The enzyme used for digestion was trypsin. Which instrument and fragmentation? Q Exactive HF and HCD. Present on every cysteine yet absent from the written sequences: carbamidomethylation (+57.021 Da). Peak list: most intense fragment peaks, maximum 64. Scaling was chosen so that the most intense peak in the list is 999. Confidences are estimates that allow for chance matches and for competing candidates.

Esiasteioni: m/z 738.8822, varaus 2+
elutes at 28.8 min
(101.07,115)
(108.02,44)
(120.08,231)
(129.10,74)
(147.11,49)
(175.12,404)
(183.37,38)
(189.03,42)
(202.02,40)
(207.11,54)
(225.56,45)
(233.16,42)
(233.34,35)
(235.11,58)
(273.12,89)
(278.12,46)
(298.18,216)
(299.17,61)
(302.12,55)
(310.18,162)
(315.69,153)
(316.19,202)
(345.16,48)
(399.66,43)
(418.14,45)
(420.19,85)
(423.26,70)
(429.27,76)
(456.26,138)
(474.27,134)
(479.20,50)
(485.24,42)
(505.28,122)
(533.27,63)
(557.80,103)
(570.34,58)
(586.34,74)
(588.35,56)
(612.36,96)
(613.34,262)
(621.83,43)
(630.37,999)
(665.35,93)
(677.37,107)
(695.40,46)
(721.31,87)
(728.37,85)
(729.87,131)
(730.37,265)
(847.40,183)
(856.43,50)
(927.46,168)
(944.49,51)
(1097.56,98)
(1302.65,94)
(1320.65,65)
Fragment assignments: 175.12 y1, 630.37 y5, 944.49 y8, 557.80 y10++, 621.83 y11++, 665.35 y12++, 235.11 b2, 420.19 b4, 533.27 b5, 847.40 b8, 1302.65 b12, 612.36 y5-H2O, 613.34 y5-NH3, 728.37 y6-NH3, 856.43 y7-NH3, 927.46 y8-NH3, 1097.56 y10-NH3, 345.16 b3-H2O, 207.11 a2, 505.28 a5, 729.87 precursor-H2O++, 730.37 precursor-NH3++, 273.12 internal SQG, 299.17 internal QGL, 456.26 internal PTTR, 101.07 imm Q, 120.08 imm F
Sequence: FSQGLAQDPTTRR
Conf.: 0.99
PTMs: none; Elemental formula: C62H101N21O21; Error: +1.2 ppm; Share of listed intensity explained: 66%; Backbone bonds with an ion: 7 of 12; Neutral mass: 1475.750 Da